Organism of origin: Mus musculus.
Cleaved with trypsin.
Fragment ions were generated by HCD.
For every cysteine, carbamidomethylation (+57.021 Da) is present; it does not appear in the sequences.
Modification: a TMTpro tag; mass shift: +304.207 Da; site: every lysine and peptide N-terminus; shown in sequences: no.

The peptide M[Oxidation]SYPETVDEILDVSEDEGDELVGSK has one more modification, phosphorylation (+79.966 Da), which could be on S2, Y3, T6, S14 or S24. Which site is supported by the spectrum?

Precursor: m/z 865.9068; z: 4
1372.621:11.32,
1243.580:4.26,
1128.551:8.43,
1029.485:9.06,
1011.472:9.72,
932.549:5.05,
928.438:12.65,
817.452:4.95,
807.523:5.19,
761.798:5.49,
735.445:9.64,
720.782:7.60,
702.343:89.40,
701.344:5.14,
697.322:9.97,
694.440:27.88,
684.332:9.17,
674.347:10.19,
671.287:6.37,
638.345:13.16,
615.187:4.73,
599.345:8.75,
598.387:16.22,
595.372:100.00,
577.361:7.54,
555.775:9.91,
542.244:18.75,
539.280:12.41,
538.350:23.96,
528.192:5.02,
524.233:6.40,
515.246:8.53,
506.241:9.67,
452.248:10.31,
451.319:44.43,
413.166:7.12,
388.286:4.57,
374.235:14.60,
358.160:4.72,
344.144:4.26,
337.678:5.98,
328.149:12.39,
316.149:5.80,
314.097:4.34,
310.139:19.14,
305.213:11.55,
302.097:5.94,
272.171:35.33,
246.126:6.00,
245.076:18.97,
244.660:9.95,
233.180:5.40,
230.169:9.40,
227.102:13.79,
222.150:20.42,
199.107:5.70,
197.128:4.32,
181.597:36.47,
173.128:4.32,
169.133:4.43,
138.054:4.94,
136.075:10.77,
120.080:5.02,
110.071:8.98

The position is S14, as in M[Oxidation]SYPETVDEILDVS[Phospho]EDEGDELVGSK. Agreement with b6+ at 1029.485, b7+ at 1128.551 and b9+ at 1372.621 is found for S14 but not for T6. y2+ at 538.350, y3+ at 595.372 and y4+ at 694.440 can be explained by S14 but not by S24. On the basis of b3+ at 702.343, b5+ at 928.438 and b9+ at 1372.621, the site that fits is S14, not Y3.

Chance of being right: 0.99
Fragment ions: y1+ (451.319) | y2+ (538.350) | y3+ (595.372) | y4+ (694.440) | y5+ (807.523) | b1+ (452.248) | b2+ (539.280) | b3+ (702.343) | b5+ (928.438) | b6+ (1029.485) | b7+ (1128.551) | b8+ (1243.580) | b9+ (1372.621) | y3-H2O+ (577.361) | b3-CH4SO+ (638.345) | b3-H2O+ (684.332) | b6-H2O+ (1011.472) | a3+ (674.347) | int(PE-CO) (199.107) | int(PE) (227.102) | int(DE) (245.076) | int(DEG) (302.097) | int(PET-H2O) (310.139) | int(TVD) (316.149) | int(PET) (328.149) | int(VDE) (344.144) | int(DEI) (358.160) | int(PETVD) (542.244) | int(PETVDE) (671.287) | imm. Y (136.075) | cleaved tag (305.213)